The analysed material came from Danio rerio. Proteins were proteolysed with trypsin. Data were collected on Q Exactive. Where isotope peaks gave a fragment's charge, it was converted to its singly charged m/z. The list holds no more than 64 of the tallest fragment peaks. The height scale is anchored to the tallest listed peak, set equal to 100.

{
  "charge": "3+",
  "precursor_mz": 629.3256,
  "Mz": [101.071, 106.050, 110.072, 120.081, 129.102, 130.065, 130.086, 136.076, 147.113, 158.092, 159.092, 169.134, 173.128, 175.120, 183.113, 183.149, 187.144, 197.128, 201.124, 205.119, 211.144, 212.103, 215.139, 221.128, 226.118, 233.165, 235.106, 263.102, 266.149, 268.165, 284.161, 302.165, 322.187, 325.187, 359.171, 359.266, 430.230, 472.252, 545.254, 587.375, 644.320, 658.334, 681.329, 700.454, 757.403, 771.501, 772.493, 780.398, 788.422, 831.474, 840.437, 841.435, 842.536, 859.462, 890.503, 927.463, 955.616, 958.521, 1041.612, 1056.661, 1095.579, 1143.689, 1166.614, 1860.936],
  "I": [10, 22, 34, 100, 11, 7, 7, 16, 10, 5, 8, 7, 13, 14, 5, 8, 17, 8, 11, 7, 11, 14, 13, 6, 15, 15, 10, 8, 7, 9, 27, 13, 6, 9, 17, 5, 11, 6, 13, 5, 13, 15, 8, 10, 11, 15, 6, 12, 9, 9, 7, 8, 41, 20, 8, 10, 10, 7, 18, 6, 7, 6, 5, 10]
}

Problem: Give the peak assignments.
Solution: [(106.050, "y1"), (205.119, "y2"), (430.230, "y4"), (681.329, "y6"), (780.398, "y7"), (927.463, "y8"), (211.144, "b2"), (325.187, "b3"), (472.252, "b4"), (658.334, "b5"), (757.403, "b6"), (841.435, "b14^2+"), (840.437, "b7-H2O"), (183.149, "a2"), (359.171, "int PNF"), (545.254, "int PNFW"), (644.320, "int PNFWV"), (101.071, "Q immonium"), (110.072, "H immonium"), (120.081, "F immonium"), (159.092, "W immonium")]

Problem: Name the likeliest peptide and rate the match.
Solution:
- IPNFWVTTFVNHPQVS, 0.99

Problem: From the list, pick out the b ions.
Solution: b2, b3, b4, b5, b6 and b14.